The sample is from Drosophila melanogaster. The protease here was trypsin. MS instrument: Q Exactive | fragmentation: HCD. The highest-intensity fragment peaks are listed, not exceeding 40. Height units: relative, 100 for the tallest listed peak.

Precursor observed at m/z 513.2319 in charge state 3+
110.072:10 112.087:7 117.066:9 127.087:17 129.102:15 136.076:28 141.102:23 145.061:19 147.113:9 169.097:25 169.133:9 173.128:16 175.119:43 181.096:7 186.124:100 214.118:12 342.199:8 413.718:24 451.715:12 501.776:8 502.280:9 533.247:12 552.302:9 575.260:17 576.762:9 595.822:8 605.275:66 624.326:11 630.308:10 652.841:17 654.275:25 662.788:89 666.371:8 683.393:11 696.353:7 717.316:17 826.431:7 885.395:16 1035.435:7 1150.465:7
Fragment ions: 175.119 = y1 +R, 575.260 = y5, 451.715 = y9^2, 533.247 = y10^2 +Y, 576.762 = y11^2 +S, 605.275 = y12^2 +G, 662.788 = y13^2 +N[+0.9840], 214.118 = b2 +NV, 885.395 = y9-NH3, 654.275 = y13-NH3^2, 186.124 = a2, 117.066 = internal GS-CO, 145.061 = internal GS, 112.087 = imm R-NH3, 136.076 = imm Y
Best match: NVN[+0.9840]GSYGGGRPMGDR
Probability correct: 0.99
Mods: deamidation on N3; Molecular formula: C61H96N22O23S; Calculated mass: 1536.6739 Da; Error: -0.0 ppm; Backbone bonds with an ion: 7 of 14; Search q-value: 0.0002; Protein match: Caprin homolog (Capr, Q9I7D3); Taxon: Drosophila melanogaster; Neutral mass: 1536.674 Da; Order taken from the database: N1-V2, G7-R10, P11-D14